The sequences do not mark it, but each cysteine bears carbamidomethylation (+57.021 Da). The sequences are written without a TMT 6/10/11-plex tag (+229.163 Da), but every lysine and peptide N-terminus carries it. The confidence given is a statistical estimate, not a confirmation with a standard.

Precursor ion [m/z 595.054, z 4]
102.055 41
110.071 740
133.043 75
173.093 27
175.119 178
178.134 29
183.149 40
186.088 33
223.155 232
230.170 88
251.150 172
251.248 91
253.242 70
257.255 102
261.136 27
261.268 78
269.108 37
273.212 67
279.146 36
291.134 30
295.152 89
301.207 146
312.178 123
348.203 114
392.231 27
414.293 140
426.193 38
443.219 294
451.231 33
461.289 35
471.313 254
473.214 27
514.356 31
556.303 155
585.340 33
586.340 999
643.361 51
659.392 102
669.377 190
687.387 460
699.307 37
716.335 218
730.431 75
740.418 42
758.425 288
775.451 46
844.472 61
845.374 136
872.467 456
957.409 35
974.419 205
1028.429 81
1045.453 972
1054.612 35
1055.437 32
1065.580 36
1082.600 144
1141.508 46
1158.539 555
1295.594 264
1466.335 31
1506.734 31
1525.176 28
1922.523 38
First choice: ALGDTANPLHIAEECLMHR (high)
Modified residues: only the fixed ones; Theoretical neutral mass: 2376.1881 Da; Cleavages seen: 17 of 18; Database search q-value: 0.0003; Measured neutral mass: 2376.187 Da; Order not fixed by the main ion series: P8-L9
Assignments: {"y1": 175.119, "y2": 312.178, "y3": 443.219, "y4": 556.303, "y5": 716.335, "y6": 845.374, "y7": 974.419, "y8": 1045.453, "y9": 1158.539, "y10": 1295.594, "b1": 301.207, "b2": 414.293, "b3": 471.313, "b4": 586.340, "b5": 687.387, "b6": 758.425, "b7": 872.467, "b9": 1082.600, "y2-NH3": 295.152, "y3-NH3": 426.193, "y5-NH3": 699.307, "y8-NH3": 1028.429, "y9-NH3": 1141.508, "b5-H2O": 669.377, "b6-H2O": 740.418, "b9-NH3": 1065.580, "a1": 273.212, "a5": 659.392, "a6": 730.431, "a7": 844.472, "a9": 1054.612, "TA internal": 173.093, "AN internal": 186.088, "LH-CO internal": 223.155, "LH internal": 251.150, "MH internal": 269.108, "PLH internal": 348.203, "HIAE internal": 451.231, "PLHI internal": 461.289, "imm. E": 102.055, "imm. H": 110.071, "imm. C(cam)": 133.043, "intact tag": 230.170}

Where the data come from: Sample from Mytilus galloprovincialis. Experimental condition: run type: fraction series; material: gills; mixed conditions: control, solvent control (acetone) and TDCPP 10 µg/L at 7 and 28 days; extract: high pH reversed-phase peptide fraction; fraction: fraction 4. Proteins were subjected to digestion with trypsin. The measurements were made on LTQ Orbitrap Elite.